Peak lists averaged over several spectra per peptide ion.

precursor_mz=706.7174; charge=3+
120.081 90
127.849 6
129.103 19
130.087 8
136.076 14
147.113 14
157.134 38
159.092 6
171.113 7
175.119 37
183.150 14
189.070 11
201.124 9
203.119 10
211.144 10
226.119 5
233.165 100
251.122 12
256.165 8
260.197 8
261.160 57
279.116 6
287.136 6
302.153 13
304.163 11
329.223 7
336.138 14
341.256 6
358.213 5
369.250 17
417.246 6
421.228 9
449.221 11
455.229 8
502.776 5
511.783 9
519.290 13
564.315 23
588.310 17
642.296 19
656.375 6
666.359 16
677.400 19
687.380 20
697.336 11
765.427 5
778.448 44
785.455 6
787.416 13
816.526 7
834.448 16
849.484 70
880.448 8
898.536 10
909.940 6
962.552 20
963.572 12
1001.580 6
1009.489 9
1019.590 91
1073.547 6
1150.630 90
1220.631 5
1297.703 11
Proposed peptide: LALAILSGMSAQQFVNAVER
Probability: 0.90
PTMs: none; Molecular formula: C93H156N26O28S; Theoretical neutral mass: 2117.1303 Da; From protein: Holliday junction branch migration complex subunit RuvA (ruvA, P0A809); Taxon: Escherichia coli
Fragment annotation:
m/z 175.12: y1
m/z 304.16: y2
m/z 588.31: y5
m/z 687.38: y6
m/z 834.45: y7
m/z 369.25: b4
m/z 287.14: y2-NH3
m/z 1073.55: y9-NH3
m/z 157.13: a2
m/z 341.26: a4
m/z 256.17: int. ALA
m/z 120.08: imm. F

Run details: The biological material was derived from Escherichia coli. The experiment used HCD for fragmentation.